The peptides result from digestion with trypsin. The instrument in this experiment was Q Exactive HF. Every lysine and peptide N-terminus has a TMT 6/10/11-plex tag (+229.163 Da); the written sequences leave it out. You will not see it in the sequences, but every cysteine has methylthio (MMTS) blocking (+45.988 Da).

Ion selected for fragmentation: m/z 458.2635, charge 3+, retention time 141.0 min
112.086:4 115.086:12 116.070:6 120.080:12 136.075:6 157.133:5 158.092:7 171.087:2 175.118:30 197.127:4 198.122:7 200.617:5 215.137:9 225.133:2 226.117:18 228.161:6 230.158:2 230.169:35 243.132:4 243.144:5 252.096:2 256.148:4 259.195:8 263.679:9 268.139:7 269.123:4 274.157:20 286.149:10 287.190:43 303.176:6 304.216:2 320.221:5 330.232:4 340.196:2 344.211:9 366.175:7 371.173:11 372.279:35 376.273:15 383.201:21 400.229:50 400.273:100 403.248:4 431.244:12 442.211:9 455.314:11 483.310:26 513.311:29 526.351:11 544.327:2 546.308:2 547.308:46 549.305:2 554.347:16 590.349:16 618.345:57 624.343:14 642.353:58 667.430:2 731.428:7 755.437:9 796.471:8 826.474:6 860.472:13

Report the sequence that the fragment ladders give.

The precursor has m/z 458.2635 and charge 3+, which gives a neutral mass of 1371.769 Da.

y ladder from the C-terminus, baseline water + proton = 19.018:
y1 175.118: +156.100 = R
y2 303.176: +128.058 = Q
y3 400.229: +97.053 = P
y4 513.311: +113.082 = L/I
y5 642.353: +129.042 = E
y6 755.437: +113.084 = L/I
y7 826.474: +71.037 = A
Last y ion to whole peptide (MH+): 546.30 = a gap, perhaps M + W, after taking off the terminal +229.16

b ladder, read from the N-terminal end, beginning with a proton (1.007):
b1 287.190: +286.183 = G with the terminal +229.16
b2 400.273: +113.083 = L/I
b3 547.308: +147.035 = M(+15.99)
b4 618.345: +71.037 = A
b5 731.428: +113.083 = L/I
b6 860.472: +129.044 = E

Peptide: GLM[Oxidation]ALELPQR | calculated mass: 1371.775 Da. The mass differences alone cannot distinguish L from I.

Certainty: firm
Ions assigned:
immonium R-NH3: 112.086
y1-NH3: 158.092
y1: 175.118
int. PQ-CO: 198.122
y3^2: 200.617
int. LE-CO: 215.137
int. PQ: 226.117
cleaved tag: 230.169
int. LE: 243.132
a1: 259.195
y2-NH3: 286.149
b1: 287.190
y2: 303.176
a2: 372.279
y3-NH3: 383.201
y3: 400.229
b2: 400.273
b3-CH4SO: 483.310
y4: 513.311
b3: 547.308
b4-CH4SO: 554.347
a4: 590.349
b4: 618.345
y5-H2O: 624.343
y5: 642.353
b5-CH4SO: 667.430
b5: 731.428
y6: 755.437
b6-CH4SO: 796.471
y7: 826.474
b6: 860.472